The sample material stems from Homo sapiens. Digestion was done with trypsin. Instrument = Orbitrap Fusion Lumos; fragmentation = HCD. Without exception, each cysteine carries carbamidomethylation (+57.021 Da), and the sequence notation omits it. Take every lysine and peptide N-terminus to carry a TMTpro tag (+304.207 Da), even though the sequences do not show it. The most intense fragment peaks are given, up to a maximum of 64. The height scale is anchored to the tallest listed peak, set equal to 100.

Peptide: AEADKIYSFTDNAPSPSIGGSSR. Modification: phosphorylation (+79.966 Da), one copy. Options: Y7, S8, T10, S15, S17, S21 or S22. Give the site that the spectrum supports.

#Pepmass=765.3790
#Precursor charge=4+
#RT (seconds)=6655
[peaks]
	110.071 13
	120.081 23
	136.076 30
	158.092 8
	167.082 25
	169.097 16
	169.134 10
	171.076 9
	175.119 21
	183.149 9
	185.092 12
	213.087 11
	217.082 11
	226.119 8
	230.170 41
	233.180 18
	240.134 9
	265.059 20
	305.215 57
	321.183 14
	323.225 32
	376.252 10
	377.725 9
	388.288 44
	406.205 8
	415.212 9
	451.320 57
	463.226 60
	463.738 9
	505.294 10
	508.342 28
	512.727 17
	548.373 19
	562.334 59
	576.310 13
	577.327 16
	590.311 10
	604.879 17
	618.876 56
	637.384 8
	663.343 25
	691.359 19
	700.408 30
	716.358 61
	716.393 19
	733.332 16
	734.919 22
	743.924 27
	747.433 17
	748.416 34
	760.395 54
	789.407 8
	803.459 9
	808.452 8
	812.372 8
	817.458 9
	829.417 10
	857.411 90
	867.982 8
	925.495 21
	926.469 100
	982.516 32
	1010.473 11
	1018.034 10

The site that agrees with y7 at 663.343 and y8 at 760.395 is S15 and not S17. Fits S15, not T10: y10^2+ at 512.727, b11^2+ at 925.495 and b12^2+ at 982.516. Fits S15, not S21: y5 at 463.226, y7 at 663.343 and y8 at 760.395. The residue carrying it is S15: AEADKIYSFTDNAPS(+79.97)PSIGGSSR.

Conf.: almost certain, 99%
Assigned peaks: 120.081 (imm(F)); 136.076 (imm(Y)); 158.092 (y1-17); 167.082 (int(PS-18)); 169.097 (int(AP)); 175.119 (y1); 185.092 (int(PS)); 217.082 (int(TD)); 265.059 (int(PS(+79.97))); 305.215 (tag ion); 376.252 (b1); 406.205 (y4); 415.212 (y9-98^2+); 463.226 (y5); 463.738 (y10-98^2+); 505.294 (b2); 512.727 (y10^2+); 562.334 (b5^2+); 576.310 (y6); 618.876 (b6^2+); 663.343 (y7); 691.359 (b4); 700.408 (b7^2+); 734.919 (b8-18^2+); 743.924 (b8^2+); 748.416 (int(EADK)); 760.395 (y8); 808.452 (b9-18^2+); 817.458 (b9^2+); 829.417 (y9-98); 867.982 (b10^2+); 925.495 (b11^2+); 926.469 (y10-98); 982.516 (b12^2+); 1018.034 (b13^2+)